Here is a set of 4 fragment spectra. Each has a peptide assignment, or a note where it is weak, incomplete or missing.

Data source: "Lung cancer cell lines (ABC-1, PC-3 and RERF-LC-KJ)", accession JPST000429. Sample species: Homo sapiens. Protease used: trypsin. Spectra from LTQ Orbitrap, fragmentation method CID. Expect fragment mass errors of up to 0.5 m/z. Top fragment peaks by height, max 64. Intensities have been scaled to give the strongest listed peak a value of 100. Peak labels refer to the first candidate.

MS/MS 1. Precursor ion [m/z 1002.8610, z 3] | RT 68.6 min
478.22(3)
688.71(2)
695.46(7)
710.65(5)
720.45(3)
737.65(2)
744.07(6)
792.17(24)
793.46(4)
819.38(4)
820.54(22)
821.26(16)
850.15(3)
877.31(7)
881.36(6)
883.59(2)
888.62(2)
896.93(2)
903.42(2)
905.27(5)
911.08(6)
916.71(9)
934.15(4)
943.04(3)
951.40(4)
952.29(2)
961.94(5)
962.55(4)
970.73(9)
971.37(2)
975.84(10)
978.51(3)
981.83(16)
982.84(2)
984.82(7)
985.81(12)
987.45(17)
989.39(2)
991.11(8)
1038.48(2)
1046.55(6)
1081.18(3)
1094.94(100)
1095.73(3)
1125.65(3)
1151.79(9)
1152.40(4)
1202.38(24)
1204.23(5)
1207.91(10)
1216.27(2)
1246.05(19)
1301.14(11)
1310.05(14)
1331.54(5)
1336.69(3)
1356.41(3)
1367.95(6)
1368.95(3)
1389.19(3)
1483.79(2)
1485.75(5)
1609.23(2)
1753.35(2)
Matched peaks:
ion	m/z
y13²⁺	744.07
y24²⁺	1367.95
y7-H2O	821.26
y17²⁺ or b18²⁺	981.83
y22-H2O²⁺ or y22-NH3²⁺	1246.05
Call: ASLLLC[+71.0371]GSDLPLHKMAIQGFHLIDADR isolated at M+1 (0.30) or RFQAQSLGTTYIYDIPEMFRQSLIK isolated at M+1 (0.05)

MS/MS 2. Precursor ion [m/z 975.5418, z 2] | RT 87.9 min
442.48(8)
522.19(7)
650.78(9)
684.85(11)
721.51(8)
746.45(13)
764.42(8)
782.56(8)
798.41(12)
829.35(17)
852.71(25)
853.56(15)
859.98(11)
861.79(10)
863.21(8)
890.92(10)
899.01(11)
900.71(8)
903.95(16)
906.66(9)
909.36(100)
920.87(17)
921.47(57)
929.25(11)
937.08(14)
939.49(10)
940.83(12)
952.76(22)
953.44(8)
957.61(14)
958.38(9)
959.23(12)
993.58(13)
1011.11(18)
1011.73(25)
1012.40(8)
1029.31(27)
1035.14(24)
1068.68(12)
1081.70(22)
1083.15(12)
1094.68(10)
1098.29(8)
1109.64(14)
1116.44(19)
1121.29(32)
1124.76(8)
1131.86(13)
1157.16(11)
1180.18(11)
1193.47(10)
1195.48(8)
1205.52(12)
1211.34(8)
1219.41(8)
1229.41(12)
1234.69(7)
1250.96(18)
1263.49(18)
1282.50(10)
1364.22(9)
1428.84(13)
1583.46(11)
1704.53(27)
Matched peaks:
ion	m/z
y4	522.19
y8	921.47
y10 +SI	1121.29
y12 +AA	1263.49
b9	829.35
b11 +SI	1029.31
b12 +S	1116.44
b13 +L	1229.41
b11-NH3	1012.40
b12-H2O	1098.29
b14-H2O	1282.50
Call: QVTITGSAASISLAQYLIN (0.99)
Modified residues: none; Monoisotopic mass: 1949.0470 Da

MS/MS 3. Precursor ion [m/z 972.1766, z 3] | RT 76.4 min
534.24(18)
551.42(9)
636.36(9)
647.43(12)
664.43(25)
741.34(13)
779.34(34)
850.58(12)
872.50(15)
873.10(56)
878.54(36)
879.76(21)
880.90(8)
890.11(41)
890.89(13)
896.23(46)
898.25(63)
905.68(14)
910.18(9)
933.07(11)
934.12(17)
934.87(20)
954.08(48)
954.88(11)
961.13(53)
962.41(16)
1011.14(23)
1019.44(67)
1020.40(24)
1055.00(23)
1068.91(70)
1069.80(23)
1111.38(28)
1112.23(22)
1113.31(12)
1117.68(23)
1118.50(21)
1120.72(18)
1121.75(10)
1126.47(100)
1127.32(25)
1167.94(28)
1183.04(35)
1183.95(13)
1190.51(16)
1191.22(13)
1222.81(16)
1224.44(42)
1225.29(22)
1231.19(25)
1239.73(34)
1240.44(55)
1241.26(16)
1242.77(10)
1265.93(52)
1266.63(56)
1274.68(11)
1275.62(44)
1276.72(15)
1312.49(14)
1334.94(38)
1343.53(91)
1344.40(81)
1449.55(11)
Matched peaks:
ion	m/z
y4	534.24
y5 +L	647.43
y7 +DQ	890.11
y20²⁺	1222.81
b15²⁺	905.68
b16²⁺ +I	962.41
b20²⁺	1190.51
Call: QLN[Deamidated]ITIEKLKQQNQEITDQLEEEK isolated at M+1 (0.15) or QLNITIEKLKQQN[Deamidated]QEITDQLEEEK isolated at M+1 (0.05) or Q[Deamidated]LNITIEKLKQQNQEITDQLEEEK isolated at M+1 (0.05)

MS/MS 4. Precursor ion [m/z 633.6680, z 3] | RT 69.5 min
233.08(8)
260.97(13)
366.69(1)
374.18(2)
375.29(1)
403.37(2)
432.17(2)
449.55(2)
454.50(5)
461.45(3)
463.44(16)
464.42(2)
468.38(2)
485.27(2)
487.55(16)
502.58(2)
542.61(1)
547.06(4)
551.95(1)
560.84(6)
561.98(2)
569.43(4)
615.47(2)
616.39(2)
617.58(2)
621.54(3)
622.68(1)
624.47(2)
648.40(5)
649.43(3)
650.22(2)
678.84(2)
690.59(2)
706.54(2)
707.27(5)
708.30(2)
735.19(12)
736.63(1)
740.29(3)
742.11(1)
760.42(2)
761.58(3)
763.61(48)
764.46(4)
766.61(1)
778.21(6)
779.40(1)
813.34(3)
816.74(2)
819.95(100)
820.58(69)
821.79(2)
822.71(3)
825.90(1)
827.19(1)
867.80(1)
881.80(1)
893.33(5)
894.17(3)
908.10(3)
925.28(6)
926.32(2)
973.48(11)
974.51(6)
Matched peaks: none made
Call: no confident match